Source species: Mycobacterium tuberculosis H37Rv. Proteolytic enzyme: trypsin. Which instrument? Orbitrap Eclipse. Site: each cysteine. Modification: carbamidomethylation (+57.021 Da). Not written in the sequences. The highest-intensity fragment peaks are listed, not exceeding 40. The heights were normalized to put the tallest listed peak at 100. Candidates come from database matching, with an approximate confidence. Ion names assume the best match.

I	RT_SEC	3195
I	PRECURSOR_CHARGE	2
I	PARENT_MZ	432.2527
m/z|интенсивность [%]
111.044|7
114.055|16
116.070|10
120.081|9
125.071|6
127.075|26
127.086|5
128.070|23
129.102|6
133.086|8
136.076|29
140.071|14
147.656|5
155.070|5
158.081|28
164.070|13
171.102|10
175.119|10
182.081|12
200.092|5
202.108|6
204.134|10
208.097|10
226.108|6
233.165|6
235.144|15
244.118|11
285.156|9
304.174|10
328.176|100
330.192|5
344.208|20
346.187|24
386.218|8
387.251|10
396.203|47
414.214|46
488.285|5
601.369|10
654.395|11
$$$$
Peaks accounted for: {"imm(Y)": 136.076, "a2": 235.144, "y6": 601.369, "y2": 204.134, "y1-H2O": 129.102, "y5": 488.285}
Best hit: VYLNGIGK [probable]
Modifications: none | Molecular formula: C40H66N10O11 | Bonds covered: 3 of 7 | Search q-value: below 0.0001 | Protein: RNA polymerase sigma factor SigB (sigB, P9WGI5) | Location: 29-36 | Precursor neutral mass: 862.491 Da | Order not shown by the fragments: V1-Y2, N4-I6, G7-K8